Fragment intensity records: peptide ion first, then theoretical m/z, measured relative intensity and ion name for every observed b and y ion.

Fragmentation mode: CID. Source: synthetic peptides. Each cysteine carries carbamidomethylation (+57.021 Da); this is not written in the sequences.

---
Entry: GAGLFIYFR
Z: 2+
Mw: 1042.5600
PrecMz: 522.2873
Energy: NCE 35
peakList:
  175.119: 2  # y1
  186.087: 4  # b3
  299.171: 25  # b4
  322.187: 11  # y2
  373.205: 5  # y5++
  429.747: 2  # y6++
  446.240: 30  # b5
  458.258: 10  # y7++
  485.251: 37  # y3
  493.777: 9  # y8++
  559.324: 20  # b6
  598.335: 49  # y4
  722.387: 8  # b7
  745.403: 100  # y5
  858.487: 2  # y6
  869.456: 4  # b8
  915.509: 8  # y7

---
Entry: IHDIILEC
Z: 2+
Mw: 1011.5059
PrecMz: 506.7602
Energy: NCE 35
peakList:
  179.048: 44  # y1
  251.150: 2  # b2
  296.676: 2  # b5++
  308.091: 35  # y2
  366.177: 2  # b3
  417.740: 3  # b7++
  421.175: 54  # y3
  479.261: 13  # b4
  534.259: 11  # y4
  592.345: 58  # b5
  647.343: 1  # y5
  705.429: 78  # b6
  762.370: 1  # y6
  834.472: 100  # b7

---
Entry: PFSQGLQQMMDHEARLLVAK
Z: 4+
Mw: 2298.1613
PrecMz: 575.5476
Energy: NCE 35
peakList:
  215.655: 5  # y4++
  218.150: 9  # y2
  245.128: 15  # b2
  257.513: 4  # y7+++
  300.527: 2  # y8+++
  317.218: 1  # y3
  332.160: 6  # b3
  346.214: 7  # y9+++
  350.247: 1  # y6++
  384.556: 2  # y10+++
  385.766: 43  # y7++
  428.236: 10  # y11+++
  430.302: 2  # y4
  460.219: 15  # b4
  471.916: 15  # y12+++
  514.602: 11  # y13+++
  517.241: 28  # b5
  518.817: 33  # y9++
  543.386: 5  # y5
  557.289: 37  # y14+++
  586.268: 2  # b15+++
  594.983: 4  # y15+++
  613.990: 22  # y16+++
  623.963: 1  # b16+++
  630.325: 28  # b6
  641.850: 94  # y11++
  656.677: 10  # y17+++
  661.657: 11  # b17+++
  685.687: 65  # y18+++
  694.680: 13  # b18+++
  699.488: 6  # y6
  700.808: 5  # b12++
  707.371: 100  # y12++
  718.359: 32  # b19+++
  734.710: 59  # y19+++
  758.383: 13  # b7
  765.329: 23  # b13++
  770.525: 5  # y7
  771.400: 90  # y13++
  835.429: 39  # y14++
  886.442: 12  # b8
  891.971: 2  # y15++
  899.567: 1  # y8
  920.482: 30  # y16++
  984.511: 2  # y17++
  1036.626: 4  # y9

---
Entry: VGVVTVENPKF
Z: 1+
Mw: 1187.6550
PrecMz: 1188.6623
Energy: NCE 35
peakList:
  355.234: 5  # b4
  391.234: 30  # y3
  456.282: 17  # b5
  505.277: 62  # y4
  555.350: 24  # b6
  634.320: 100  # y5
  684.393: 18  # b7
  733.388: 41  # y6
  798.436: 99  # b8
  834.436: 96  # y7
  895.488: 27  # b9
  933.504: 64  # y8
  1023.583: 56  # b10
  1032.572: 24  # y9
  1089.594: 9  # y10

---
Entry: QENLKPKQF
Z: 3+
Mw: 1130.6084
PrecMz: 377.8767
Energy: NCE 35
peakList:
  166.086: 2  # y1
  260.150: 3  # y4++
  324.197: 5  # y5++
  372.151: 100  # b3
  437.761: 4  # y7++
  483.772: 2  # b8++
  502.282: 3  # y8++
  519.293: 10  # y4

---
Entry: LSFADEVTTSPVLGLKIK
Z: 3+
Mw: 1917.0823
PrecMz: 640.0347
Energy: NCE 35
peakList:
  201.123: 3  # b2
  419.229: 2  # b4
  528.345: 1  # y10++
  534.256: 2  # b5
  558.397: 2  # y5
  578.869: 7  # y11++
  628.403: 8  # y12++
  692.924: 7  # y13++
  750.438: 26  # y14++
  762.367: 1  # b7
  785.956: 31  # y15++
  859.490: 100  # y16++
  867.603: 2  # y8
  886.496: 1  # b17++
  903.006: 34  # y17++

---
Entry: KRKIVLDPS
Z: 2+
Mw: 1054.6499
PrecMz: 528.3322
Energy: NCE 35
peakList:
  203.103: 38  # y2
  285.203: 1  # b2
  318.130: 3  # y3
  413.298: 2  # b3
  427.285: 60  # b7++
  475.811: 6  # b8++
  625.451: 3  # b5
  738.535: 9  # b6
  853.562: 100  # b7

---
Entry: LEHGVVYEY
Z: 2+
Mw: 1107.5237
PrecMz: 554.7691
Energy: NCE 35
peakList:
  182.081: 32  # y1
  243.134: 1  # b2
  311.124: 18  # y2
  380.193: 2  # b3
  399.711: 2  # b7++
  437.214: 1  # b4
  464.232: 34  # b8++
  474.187: 35  # y3
  498.227: 4  # y8++
  536.283: 45  # b5
  573.255: 9  # y4
  635.351: 73  # b6
  798.414: 63  # b7
  866.404: 1  # y7
  927.457: 100  # b8

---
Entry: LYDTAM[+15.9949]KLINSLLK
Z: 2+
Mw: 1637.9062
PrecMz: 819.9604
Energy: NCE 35
peakList:
  260.197: 11  # y2
  277.155: 7  # b2
  373.281: 7  # y3
  392.182: 11  # b3
  460.313: 16  # y4
  493.229: 9  # b4
  538.331: 9  # y9++
  564.266: 16  # b5
  573.849: 5  # y10++
  574.356: 66  # y5
  590.308: 5  # b10++
  624.373: 100  # y11++
  633.824: 11  # b11++
  681.887: 73  # y12++
  687.440: 52  # y6
  690.366: 14  # b12++
  711.302: 11  # b6
  746.908: 11  # b13++
  763.418: 32  # y13++
  800.524: 52  # y7
  839.397: 14  # b7
  928.619: 32  # y8
  952.481: 23  # b8
  1065.565: 27  # b9
  1075.654: 30  # y9
  1146.692: 23  # y10
  1179.608: 11  # b10
  1247.739: 9  # y11
  1266.640: 14  # b11
  1362.766: 18  # y12
  1379.724: 20  # b12
  1492.808: 18  # b13